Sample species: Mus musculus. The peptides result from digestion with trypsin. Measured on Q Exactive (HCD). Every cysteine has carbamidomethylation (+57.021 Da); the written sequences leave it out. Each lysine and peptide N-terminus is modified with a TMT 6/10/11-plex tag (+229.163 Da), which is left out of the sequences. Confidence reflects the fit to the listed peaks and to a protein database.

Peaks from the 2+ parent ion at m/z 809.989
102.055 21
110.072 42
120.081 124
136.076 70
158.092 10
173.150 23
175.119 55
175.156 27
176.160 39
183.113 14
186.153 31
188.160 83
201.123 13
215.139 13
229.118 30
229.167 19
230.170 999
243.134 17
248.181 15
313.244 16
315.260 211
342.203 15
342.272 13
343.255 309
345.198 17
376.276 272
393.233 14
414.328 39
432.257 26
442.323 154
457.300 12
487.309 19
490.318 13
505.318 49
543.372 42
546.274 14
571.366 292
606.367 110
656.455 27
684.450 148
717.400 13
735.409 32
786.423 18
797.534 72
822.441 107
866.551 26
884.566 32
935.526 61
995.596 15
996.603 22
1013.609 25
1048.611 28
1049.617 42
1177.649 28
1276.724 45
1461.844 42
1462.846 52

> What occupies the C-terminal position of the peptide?
Lysine (K)

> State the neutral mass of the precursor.
Neutral mass = 2 × (m/z − 1.00728) = 1617.963 Da.

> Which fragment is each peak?
376.276 is y1, 505.318 is y2, 606.367 is y3, 735.409 is y4, 822.441 is y5, 935.526 is y6, 1048.611 is y7, 1177.649 is y8, 1276.724 is y9, 343.255 is b1, 442.323 is b2, 571.366 is b3, 684.450 is b4, 797.534 is b5, 884.566 is b6, 1013.609 is b7, 487.309 is y2-H2O, 717.400 is y4-H2O, 866.551 is b6-H2O, 995.596 is b7-H2O, 315.260 is a1, 414.328 is a2, 543.372 is a3, 656.455 is a4, 183.113 is int LS-H2O, 201.123 is int LS, 215.139 is int EL-CO, 229.118 is int VE, 243.134 is int EL, 342.203 is int VEL, 102.055 is imm E, 230.170 is tag ion

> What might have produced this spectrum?
IVELLSETEK (almost certain, 99%)